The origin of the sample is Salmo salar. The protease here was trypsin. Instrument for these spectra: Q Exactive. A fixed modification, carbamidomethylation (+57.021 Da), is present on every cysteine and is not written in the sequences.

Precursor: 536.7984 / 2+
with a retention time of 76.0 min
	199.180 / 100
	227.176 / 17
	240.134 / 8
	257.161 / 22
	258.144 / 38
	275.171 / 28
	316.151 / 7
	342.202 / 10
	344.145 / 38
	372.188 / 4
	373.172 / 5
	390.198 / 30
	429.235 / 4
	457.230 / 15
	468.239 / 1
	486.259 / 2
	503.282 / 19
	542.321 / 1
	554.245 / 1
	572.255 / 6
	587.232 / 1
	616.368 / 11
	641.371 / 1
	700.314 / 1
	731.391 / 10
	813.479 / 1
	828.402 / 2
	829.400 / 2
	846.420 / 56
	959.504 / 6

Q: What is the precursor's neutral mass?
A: First m/z − 1.00728, then × 2: 1071.582 Da.

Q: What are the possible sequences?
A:
- LIDDILDQK, probability 99%

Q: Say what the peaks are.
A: a2 199.18; b2 227.18; y2-18 257.16; y2-17 258.14; y2 275.17; b3 342.20; int(IDD) 344.15; y3-18 372.19; y3-17 373.17; y3 390.20; a4 429.24; b4 457.23; y4-17 486.26; y4 503.28; y5 616.37; y6 731.39; y7-18 828.40; y7-17 829.40; y7 846.42; y8 959.50